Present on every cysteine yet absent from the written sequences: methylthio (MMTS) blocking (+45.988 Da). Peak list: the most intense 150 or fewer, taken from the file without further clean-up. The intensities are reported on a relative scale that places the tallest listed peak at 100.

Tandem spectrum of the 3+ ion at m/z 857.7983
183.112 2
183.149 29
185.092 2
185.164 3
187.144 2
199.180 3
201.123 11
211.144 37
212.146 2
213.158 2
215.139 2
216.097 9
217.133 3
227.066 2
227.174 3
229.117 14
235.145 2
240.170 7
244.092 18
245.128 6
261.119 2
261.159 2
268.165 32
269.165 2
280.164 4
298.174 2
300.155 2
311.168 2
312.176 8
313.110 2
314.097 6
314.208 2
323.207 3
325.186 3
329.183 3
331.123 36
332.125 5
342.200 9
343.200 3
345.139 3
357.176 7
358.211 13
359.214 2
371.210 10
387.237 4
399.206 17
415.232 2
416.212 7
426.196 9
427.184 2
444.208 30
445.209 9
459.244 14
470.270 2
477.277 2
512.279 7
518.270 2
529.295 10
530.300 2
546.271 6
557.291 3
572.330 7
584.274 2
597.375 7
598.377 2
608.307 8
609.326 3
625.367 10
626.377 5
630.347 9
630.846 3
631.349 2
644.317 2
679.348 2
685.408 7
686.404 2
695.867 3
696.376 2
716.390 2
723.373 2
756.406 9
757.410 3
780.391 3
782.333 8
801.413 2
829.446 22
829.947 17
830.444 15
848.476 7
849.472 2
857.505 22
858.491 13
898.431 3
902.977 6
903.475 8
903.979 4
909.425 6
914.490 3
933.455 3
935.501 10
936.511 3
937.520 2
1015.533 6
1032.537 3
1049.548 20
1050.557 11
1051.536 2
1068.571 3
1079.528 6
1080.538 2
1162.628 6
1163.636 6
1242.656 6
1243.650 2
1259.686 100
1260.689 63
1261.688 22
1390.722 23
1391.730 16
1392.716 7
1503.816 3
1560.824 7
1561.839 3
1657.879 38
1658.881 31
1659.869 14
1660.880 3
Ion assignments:
  1259.686 y10
  1260.689 y10 iso1
  1657.879 y14
  211.144 int. LP
  331.123 int. SQD
  268.165 int. PGL
  1658.881 y14 iso1
  444.208 b4
  183.149 int. LP-CO
  1390.722 y11
  1261.688 y10 iso2
  829.446 y14 2+
  1049.548 y8
  244.092 int. QD
  829.947 y14 2+ iso1
  399.206 int. PGLM
  1391.730 y11 iso1
  830.444 y14 2+ iso2
  459.244 y3
  229.117 int. DL
  358.211 int. PLF
  1050.557 y8 iso1
  201.123 b2
  529.295 a5
  935.501 y7
  625.367 int. PLFPGL
  445.209 b4 iso1
  216.097 int. SQ
  630.347 y10 2+
  426.196 b4-H2O
  312.176 y2
  903.475 y15 2+ iso1
  685.408 y5
  357.176 int. QDL
  1560.824 y13
  572.330 y4
  848.476 y6
  416.212 a4
  1163.636 b11-H2O
  902.977 y15 2+
  1162.628 y9
  245.128 int. FP
  1242.656 y10-NH3
  332.125 int. SQD iso1
  903.979 y15 2+ iso2
  325.186 int. PIN
  936.511 y7 iso1
  630.846 y10 2+ iso1
  1068.571 b10
  695.867 y11 2+
  1561.839 y13 iso1
  227.174 int. LL
  557.291 b5
  199.180 int. LL-CO
  1503.816 y12
  217.133 int. FP-CO
  329.183 b3
  914.490 b8
  359.214 int. PLF iso1
  1051.536 b10-NH3
  631.349 y10 2+ iso2
  1243.650 y10-NH3 iso1
  183.112 b2-H2O
  937.520 y7 iso2
  311.168 b3-H2O
  849.472 y6 iso1
  427.184 b4-NH3
  530.300 a5 iso1
  212.146 int. LP iso1
  269.165 int. PGL iso1
  415.232 int. LFPG
  261.159 int. LF
ID: ISQDLPLFPGLMPINSYLLFHR (high, 99%)
Modifications: none
Calculated mass: 2570.3719 Da
Error: +0.4 ppm
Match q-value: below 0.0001
From protein: Methylenetetrahydrofolate reductase 1 (MET12, P46151)
Species: Saccharomyces cerevisiae

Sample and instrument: The sample originates from Saccharomyces cerevisiae. Proteins were digested with trypsin. The mass spectrometer was Q Exactive.